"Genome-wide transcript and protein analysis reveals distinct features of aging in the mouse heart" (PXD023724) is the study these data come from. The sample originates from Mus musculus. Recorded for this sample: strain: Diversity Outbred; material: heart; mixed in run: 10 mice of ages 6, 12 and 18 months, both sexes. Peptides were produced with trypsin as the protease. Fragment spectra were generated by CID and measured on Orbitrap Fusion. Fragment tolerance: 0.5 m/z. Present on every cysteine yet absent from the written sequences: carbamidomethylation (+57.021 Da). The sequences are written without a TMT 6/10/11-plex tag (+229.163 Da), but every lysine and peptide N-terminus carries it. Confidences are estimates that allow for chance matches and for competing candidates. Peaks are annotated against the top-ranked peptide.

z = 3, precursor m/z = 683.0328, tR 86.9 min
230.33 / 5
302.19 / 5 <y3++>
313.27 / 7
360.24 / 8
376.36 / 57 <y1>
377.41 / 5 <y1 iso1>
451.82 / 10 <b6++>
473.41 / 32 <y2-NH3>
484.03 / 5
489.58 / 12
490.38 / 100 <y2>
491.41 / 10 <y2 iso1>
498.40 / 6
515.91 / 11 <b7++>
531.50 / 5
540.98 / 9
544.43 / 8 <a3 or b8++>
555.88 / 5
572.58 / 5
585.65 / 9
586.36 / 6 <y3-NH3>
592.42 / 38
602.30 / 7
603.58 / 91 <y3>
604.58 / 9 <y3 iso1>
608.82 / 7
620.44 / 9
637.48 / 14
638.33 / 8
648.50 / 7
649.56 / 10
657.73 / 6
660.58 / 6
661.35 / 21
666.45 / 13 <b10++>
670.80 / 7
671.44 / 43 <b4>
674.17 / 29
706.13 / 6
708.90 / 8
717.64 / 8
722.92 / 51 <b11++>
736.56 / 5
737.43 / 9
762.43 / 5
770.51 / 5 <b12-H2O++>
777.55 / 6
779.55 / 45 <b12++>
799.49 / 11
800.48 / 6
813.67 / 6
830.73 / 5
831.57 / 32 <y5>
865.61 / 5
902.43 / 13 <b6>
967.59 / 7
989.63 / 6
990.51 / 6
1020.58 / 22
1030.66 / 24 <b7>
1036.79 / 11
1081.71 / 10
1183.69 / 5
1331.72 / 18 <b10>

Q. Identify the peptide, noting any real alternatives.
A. VQDVCAQGEDILNK
Estimated confidence: 99%

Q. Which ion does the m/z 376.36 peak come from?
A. m/z 376.36 = y1; the last residue (K), charge 1+.

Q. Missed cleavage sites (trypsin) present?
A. No site was missed.